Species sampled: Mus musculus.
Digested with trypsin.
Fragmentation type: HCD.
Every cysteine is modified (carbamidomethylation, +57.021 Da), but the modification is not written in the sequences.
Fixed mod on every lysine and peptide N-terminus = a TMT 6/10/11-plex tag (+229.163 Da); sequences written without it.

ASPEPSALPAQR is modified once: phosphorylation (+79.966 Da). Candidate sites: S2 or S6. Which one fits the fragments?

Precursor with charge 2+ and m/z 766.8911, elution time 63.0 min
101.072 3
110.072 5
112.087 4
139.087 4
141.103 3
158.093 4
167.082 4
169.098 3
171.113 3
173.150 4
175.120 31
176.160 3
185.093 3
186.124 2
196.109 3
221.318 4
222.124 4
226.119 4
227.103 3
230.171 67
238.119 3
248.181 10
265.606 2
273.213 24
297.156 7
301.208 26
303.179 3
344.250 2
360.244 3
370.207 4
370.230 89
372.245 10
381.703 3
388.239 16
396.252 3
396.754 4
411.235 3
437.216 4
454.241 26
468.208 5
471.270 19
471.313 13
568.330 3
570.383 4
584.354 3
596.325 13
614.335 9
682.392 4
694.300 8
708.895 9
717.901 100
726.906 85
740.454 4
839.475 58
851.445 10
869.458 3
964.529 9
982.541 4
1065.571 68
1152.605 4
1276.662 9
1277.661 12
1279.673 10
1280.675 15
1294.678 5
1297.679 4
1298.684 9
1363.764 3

With the modification on S2 there is a fit to b4+ at 694.300, y8+ at 839.475 and y10+ at 1065.571; with it on S6 there is not. The modification is on S2: AS[Phospho]PEPSALPAQR.

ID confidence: very high, 99%
Peaks accounted for: 717.901 prec-H3PO4++, 370.230 b2-H3PO4+, 1065.571 y10+, 230.171 cleaved tag, 839.475 y8+, 175.120 y1+, 301.208 b1+, 454.241 y4-NH3+, 273.213 a1+, 471.270 y4+, 596.325 b4-H3PO4+, 851.445 b7-H3PO4+, 964.529 b8-H3PO4+, 694.300 b4+, 297.156 int PAQ, 468.208 b2+, 158.093 y1-NH3+, 167.082 int PS-H2O, 112.087 Imm-R-NH3, 411.235 y8-H2O++, 141.103 int PA-CO, 169.098 int PA, 101.072 Imm-Q, 303.179 y2+, 227.103 int PE, 584.354 y5+, 185.093 int PS